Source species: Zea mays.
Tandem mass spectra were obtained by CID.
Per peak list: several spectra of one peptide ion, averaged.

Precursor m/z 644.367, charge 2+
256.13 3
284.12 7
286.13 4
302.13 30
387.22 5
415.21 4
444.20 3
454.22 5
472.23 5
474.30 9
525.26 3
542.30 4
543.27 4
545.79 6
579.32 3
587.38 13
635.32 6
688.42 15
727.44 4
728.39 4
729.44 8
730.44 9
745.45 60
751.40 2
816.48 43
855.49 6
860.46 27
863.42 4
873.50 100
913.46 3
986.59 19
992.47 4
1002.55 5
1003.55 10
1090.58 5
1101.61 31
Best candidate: SVDLGAGTLSIVR [99%]
Mods: none
Theoretical neutral mass: 1286.7194 Da
Matched intensity: 79%
Bonds covered: 8 of 12
Residues whose order the peaks leave open: S1-V2, S10-R13
Ion assignments:
ion	m/z
b3-H2O	284.12
int(DLG)	286.13
b3	302.13
a4	387.22
b4	415.21
b5-H2O	454.22
b5	472.23
y4	474.30
b6-H2O	525.26
y11-H2O(2+)	542.30
b6	543.27
y5	587.38
y6	688.42
y7-H2O	727.44
y7	745.45
y8	816.48
y9-H2O	855.49
y9	873.50
y10	986.59
y11	1101.61